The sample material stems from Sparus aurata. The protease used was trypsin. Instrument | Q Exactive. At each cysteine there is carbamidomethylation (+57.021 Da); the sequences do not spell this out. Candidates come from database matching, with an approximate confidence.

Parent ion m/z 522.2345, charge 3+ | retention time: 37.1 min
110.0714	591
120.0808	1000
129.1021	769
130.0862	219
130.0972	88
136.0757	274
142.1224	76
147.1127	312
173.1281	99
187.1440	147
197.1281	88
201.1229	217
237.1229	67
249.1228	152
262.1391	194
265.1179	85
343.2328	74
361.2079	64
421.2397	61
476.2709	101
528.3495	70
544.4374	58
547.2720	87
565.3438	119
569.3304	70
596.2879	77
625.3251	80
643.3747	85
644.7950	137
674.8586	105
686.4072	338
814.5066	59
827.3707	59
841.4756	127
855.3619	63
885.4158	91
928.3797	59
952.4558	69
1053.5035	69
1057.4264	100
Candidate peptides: {"FEGRDYSYGEVDK": "secure, 99%"}
Mods: none
Formula: C69H97N17O25
Mass error: -1.6 ppm
Explained intensity: 50%
Protein: long-chain-fatty-acid--CoA ligase (zgc:101540, A0A671VUI8)
Protein positions: 74-86
Species: Sparus aurata
Neutral mass: 1563.682 Da
Order taken from the database: F1-E2, G3-S7, G9-E10
Peak identities: 120.0808 [F immonium]; 129.1021 [y1-H2O]; 130.0862 [y1-NH3]; 136.0757 [Y immonium]; 147.1127 [y1]; 249.1228 [a2]; 262.1391 [y2]; 361.2079 [y3]; 547.2720 [y5]; 644.7950 [y11++]; 827.3707 [a7]; 855.3619 [b7]